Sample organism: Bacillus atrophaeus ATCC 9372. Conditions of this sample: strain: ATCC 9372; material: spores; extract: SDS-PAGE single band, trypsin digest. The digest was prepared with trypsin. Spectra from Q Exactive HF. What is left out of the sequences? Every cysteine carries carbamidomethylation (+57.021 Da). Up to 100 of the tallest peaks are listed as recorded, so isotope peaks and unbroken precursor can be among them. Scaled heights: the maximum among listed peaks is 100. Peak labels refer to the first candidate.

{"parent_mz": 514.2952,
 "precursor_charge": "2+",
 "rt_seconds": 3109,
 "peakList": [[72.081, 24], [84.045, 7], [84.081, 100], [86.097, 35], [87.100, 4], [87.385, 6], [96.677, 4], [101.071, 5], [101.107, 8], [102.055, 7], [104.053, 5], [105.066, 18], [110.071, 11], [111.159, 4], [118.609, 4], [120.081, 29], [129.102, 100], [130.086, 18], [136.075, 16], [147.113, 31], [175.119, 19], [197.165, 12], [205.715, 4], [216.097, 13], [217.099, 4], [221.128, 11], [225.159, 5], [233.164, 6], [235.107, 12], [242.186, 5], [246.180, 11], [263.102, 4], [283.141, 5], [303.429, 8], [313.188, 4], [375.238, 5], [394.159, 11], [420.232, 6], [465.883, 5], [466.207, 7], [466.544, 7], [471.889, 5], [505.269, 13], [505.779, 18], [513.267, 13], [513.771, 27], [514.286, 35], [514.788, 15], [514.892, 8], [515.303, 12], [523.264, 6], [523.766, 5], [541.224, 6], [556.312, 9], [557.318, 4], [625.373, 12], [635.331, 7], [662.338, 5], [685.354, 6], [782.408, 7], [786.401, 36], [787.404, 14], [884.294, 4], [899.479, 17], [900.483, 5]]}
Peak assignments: 147.113 -> y1 +K; 246.180 -> y2 +V; 556.312 -> y4 +YF; 685.354 -> y5 +E; 786.401 -> y6 +T; 899.479 -> y7 +L; 242.186 -> b2 +KL; 635.331 -> b5 +TEY; 782.408 -> b6 +F; 129.102 -> y1-H2O; 130.086 -> y1-NH3; 375.238 -> y3-H2O; 225.159 -> b2-NH3; 101.107 -> a1; 505.779 -> parent-NH3^2; 394.159 -> int(TEY); 541.224 -> int(TEYF); 72.081 -> immonium V; 84.045 -> immonium E-H2O; 84.081 -> immonium K-NH3; 86.097 -> immonium L/I; 102.055 -> immonium E; 120.081 -> immonium F; 136.075 -> immonium Y; 87.100 -> immonium L/I+i; 557.318 -> y4+i; 787.404 -> y6+i; 900.483 -> y7+i
Suggested sequence: KLTEYFVK
Posterior probability: 0.99
PTMs: none; Precursor error: +0.8 ppm; Explained intensity: 61%; Protein match: Peptidoglycan glycosyltransferase (Penicillin-binding proteins 1A and 1B) (BATR1942_09020, A0ABN3ZBA4); Location: 686-693; Observed mass: 1026.576 Da; Stretches of unproven order: none